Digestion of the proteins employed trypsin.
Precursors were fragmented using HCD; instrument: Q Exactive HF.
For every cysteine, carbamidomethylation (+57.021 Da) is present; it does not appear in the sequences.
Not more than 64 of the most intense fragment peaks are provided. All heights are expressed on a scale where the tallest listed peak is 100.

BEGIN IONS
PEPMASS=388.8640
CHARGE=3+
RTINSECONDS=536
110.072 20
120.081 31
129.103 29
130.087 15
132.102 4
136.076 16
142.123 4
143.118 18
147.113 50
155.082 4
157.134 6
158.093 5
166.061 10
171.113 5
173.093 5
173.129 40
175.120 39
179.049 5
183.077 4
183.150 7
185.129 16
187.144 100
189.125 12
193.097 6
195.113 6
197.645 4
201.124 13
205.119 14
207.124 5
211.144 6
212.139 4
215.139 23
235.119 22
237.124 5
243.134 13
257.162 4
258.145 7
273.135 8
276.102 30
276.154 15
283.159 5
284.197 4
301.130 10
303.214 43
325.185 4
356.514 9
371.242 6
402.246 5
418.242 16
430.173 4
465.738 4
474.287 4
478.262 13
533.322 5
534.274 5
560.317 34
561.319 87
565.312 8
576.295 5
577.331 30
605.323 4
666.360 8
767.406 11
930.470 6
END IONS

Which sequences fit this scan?
PHYTTFDKR
Confidence: 99%
Not ruled out: n/a

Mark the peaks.
Imm-H 110.072 | Imm-F 120.081 | Imm-Y 136.076 | y1-NH3 158.093 | y1 175.120 | a2 207.124 | b2 235.119 | y4++ 283.159 | y2 303.214 | y8+++ 356.514 | y3 418.242 | y7++ 465.738 | y8++ 534.274 | y4 565.312 | y5 666.360 | y6 767.406 | y7 930.470